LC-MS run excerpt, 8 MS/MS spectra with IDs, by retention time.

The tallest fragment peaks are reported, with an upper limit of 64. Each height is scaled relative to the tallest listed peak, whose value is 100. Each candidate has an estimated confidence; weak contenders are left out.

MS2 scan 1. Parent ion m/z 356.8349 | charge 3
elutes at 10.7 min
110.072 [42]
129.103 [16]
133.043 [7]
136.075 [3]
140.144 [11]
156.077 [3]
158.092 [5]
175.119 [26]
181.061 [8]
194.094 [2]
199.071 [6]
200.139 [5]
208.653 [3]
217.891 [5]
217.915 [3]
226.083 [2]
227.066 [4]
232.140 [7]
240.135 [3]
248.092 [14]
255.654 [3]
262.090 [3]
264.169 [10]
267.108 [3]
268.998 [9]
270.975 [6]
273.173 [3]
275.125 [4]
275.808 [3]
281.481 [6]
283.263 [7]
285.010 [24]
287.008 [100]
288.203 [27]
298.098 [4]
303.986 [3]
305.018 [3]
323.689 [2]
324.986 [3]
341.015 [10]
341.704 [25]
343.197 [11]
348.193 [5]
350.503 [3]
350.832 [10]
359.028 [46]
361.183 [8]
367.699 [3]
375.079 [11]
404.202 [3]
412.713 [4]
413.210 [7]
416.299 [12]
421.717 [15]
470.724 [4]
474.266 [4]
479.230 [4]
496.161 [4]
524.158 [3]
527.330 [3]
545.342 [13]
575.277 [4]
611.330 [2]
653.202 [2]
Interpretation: (-17.03)-QDC(+57.02)HEKIR (prob. 0.99)
Mods: cyclisation to pyroglutamate on the N-terminus and carbamidomethylation on C3
Bonds covered: 7 of 7
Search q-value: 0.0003
Matched peaks:
175.119,y1
288.203,y2
416.299,y3
208.653,y3²⁺
545.342,y4
273.173,y4²⁺
341.704,y5²⁺
421.717,y6²⁺
281.481,y6³⁺
479.230,y7²⁺
227.066,b2
524.158,b4
653.202,b5
158.092,y1-NH3
200.139,y3-NH3²⁺
527.330,y4-H2O
264.169,y4-H2O²⁺
412.713,y6-H2O²⁺
413.210,y6-NH3²⁺
470.724,y7-NH3²⁺
199.071,a2
496.161,a4
350.832,p-H2O³⁺
110.072,Imm-H
133.043,Imm-C(cam)

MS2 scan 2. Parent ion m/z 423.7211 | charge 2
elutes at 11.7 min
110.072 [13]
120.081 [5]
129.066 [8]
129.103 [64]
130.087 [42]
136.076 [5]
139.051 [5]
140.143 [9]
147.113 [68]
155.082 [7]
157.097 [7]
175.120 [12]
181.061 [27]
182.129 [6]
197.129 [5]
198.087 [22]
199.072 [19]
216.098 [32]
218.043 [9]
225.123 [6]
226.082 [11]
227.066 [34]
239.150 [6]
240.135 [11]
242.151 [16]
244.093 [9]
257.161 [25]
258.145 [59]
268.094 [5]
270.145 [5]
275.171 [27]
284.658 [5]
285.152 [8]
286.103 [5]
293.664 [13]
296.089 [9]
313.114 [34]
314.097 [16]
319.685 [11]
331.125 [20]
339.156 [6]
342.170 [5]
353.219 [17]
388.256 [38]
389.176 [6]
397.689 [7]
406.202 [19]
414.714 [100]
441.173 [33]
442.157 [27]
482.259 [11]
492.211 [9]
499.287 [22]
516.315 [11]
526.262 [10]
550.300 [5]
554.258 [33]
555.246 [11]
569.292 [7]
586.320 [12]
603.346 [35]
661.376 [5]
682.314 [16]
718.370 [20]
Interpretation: QDSQLQK (prob. 0.99)
Mods: none
Bonds covered: 6 of 6
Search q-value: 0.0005
Matched peaks:
147.113,y1
275.171,y2
388.256,y3
516.315,y4
603.346,y5
718.370,y6
244.093,b2
331.125,b3
129.103,y1-H2O
130.087,y1-NH3
257.161,y2-H2O
258.145,y2-NH3
499.287,y4-NH3
586.320,y5-NH3
293.664,y5-NH3²⁺
226.082,b2-H2O
227.066,b2-NH3
313.114,b3-H2O
314.097,b3-NH3
441.173,b4-H2O
442.157,b4-NH3
554.258,b5-H2O
555.246,b5-NH3
682.314,b6-H2O
216.098,a2
414.714,p-H2O²⁺
242.151,int(QL)

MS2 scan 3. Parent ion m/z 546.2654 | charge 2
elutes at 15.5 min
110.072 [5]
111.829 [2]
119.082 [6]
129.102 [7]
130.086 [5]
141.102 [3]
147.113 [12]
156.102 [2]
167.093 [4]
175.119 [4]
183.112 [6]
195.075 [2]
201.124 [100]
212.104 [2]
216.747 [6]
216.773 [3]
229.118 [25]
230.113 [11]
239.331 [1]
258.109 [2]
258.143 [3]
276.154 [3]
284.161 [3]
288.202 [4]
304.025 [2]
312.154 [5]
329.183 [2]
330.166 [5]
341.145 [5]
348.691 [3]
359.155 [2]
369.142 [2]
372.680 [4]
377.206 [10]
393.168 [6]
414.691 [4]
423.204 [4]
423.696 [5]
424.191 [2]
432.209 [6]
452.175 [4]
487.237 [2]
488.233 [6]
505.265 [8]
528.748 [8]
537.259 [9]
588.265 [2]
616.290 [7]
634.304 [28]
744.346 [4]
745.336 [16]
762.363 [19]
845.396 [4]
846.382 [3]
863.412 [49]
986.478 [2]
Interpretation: DLTQEQTEK (prob. 0.99)
Mods: none
Bonds covered: 7 of 8
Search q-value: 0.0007
Matched peaks:
147.113,y1
276.154,y2
377.206,y3
505.265,y4
634.304,y5
762.363,y6
863.412,y7
432.209,y7²⁺
229.118,b2
330.166,b3
129.102,y1-H2O
130.086,y1-NH3
258.143,y2-H2O
488.233,y4-NH3
616.290,y5-H2O
744.346,y6-H2O
745.336,y6-NH3
372.680,y6-H2O²⁺
845.396,y7-H2O
846.382,y7-NH3
423.204,y7-H2O²⁺
423.696,y7-NH3²⁺
312.154,b3-H2O
201.124,a2
537.259,p-H2O²⁺
212.104,int(TQ-H2O)
230.113,int(TQ)
258.109,int(QE)
341.145,int(TQE-H2O)
359.155,int(TQE)

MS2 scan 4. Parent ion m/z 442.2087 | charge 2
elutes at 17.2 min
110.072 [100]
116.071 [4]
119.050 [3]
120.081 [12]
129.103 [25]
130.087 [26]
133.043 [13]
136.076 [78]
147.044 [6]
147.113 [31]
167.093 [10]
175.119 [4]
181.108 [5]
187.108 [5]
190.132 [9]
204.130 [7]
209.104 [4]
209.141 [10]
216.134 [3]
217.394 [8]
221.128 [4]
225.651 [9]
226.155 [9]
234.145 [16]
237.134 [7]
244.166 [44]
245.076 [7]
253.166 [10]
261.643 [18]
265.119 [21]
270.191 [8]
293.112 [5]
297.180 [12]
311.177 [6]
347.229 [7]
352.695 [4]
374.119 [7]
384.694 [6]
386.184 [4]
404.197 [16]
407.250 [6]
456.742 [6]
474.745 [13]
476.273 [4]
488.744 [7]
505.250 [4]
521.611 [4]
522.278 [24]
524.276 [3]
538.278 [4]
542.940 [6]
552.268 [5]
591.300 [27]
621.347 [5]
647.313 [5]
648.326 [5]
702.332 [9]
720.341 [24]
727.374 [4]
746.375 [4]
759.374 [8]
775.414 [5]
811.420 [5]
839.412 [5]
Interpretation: YEDEISK (prob. 0.99)
Mods: none
Bonds covered: 6 of 6
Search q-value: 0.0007
Matched peaks:
147.113,y1
234.145,y2
347.229,y3
476.273,y4
591.300,y5
720.341,y6
293.112,b2
129.103,y1-H2O
130.087,y1-NH3
216.134,y2-H2O
702.332,y6-H2O
265.119,a2
374.119,int(EDE)
136.076,Imm-Y

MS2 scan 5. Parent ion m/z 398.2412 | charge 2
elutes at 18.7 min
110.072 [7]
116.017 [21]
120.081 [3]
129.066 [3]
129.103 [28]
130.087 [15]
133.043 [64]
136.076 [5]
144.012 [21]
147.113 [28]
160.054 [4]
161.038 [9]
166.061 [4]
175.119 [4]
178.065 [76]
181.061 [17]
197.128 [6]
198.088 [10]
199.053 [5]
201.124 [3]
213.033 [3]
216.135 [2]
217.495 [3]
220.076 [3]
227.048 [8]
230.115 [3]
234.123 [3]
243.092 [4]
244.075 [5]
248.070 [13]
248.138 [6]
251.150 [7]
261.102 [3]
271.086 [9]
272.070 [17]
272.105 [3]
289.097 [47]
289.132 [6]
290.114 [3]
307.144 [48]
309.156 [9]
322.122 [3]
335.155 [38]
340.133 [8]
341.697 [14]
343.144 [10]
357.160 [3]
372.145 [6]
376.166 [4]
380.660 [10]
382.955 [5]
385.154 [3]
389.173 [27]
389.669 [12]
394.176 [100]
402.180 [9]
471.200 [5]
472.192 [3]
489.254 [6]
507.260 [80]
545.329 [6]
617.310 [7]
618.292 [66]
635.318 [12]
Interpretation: LHVEVAK (prob. 0.90)
Mods: none
Bonds covered: 3 of 6
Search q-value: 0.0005
Matched peaks:
147.113,y1
545.329,y5
341.697,y6²⁺
251.150,b2
129.103,y1-H2O
130.087,y1-NH3
201.124,y2-NH3
110.072,Imm-H

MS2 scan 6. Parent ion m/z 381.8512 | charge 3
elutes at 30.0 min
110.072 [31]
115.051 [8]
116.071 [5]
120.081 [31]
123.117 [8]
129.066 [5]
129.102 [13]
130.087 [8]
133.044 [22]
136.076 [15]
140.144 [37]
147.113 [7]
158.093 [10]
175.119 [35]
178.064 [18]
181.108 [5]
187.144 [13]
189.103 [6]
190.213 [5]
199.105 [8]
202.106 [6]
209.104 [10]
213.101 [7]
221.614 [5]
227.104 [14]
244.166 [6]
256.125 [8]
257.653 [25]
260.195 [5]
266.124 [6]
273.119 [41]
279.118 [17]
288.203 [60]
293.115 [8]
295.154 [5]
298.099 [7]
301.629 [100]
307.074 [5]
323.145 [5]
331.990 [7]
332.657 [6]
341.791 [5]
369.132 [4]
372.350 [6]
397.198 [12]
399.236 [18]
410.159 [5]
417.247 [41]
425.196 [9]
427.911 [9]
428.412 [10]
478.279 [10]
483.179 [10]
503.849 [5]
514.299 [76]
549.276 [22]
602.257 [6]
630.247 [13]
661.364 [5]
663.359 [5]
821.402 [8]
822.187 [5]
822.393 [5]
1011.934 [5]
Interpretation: GGAHC(+57.02)FPELR (prob. 0.99)
Mods: carbamidomethylation on C5
Bonds covered: 7 of 9
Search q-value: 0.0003
Matched peaks:
175.119,y1
288.203,y2
417.247,y3
514.299,y4
257.653,y4²⁺
661.364,y5
821.402,y6
115.051,b2
323.145,b4
483.179,b5
630.247,b6
399.236,y3-H2O
158.093,a3
295.154,a4
129.066,int(GA)
181.108,int(AH-CO)
209.104,int(AH)
227.104,int(PE)
266.124,int(GAH)
298.099,int(HC(+57.02))
369.132,int(AHC(+57.02))
110.072,Imm-H
120.081,Imm-F
133.044,Imm-C(cam)

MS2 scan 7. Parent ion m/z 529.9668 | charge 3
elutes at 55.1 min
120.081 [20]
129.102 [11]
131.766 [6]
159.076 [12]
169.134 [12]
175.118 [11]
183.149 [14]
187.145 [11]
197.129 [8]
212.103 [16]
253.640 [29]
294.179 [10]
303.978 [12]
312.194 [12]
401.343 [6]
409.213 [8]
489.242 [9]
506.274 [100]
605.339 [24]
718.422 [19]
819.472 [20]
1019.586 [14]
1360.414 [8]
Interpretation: GTAEPITVTIVPAYR (prob. 0.99)
Mods: none
Bonds covered: 7 of 14
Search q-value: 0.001
Matched peaks:
175.118,y1
506.274,y4
253.640,y4²⁺
605.339,y5
718.422,y6
819.472,y7
1019.586,y9
159.076,b2
489.242,y4-NH3
212.103,b3-H2O
169.134,int(VP-CO)
197.129,int(VP)

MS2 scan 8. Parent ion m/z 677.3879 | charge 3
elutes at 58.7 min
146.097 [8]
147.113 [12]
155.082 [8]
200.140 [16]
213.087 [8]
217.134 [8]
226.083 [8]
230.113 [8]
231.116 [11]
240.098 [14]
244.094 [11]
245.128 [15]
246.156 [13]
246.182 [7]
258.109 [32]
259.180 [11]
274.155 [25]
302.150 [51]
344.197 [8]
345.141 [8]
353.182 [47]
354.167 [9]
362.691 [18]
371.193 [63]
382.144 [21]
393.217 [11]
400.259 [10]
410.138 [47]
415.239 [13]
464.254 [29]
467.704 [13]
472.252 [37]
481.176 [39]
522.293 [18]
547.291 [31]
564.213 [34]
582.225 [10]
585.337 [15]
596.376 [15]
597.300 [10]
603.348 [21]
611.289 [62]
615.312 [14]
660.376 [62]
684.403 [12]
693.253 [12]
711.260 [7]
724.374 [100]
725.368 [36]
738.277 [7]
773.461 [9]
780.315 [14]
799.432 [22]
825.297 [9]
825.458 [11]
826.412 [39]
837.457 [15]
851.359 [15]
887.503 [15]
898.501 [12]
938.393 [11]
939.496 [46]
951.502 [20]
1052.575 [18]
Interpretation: GGEGALQVLPPLVDVIPEAR (prob. 0.90)
Mods: none
Bonds covered: 9 of 19
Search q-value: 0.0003
Matched peaks:
246.156,y2
472.252,y4
585.337,y5
684.403,y6
799.432,y7
898.501,y8
603.348,y11²⁺
773.461,y14²⁺
244.094,b3
226.083,b3-H2O

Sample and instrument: The sample analysed here came from Homo sapiens. The proteins had been digested by trypsin. For these measurements the instrument was Q Exactive and fragmentation was done by HCD.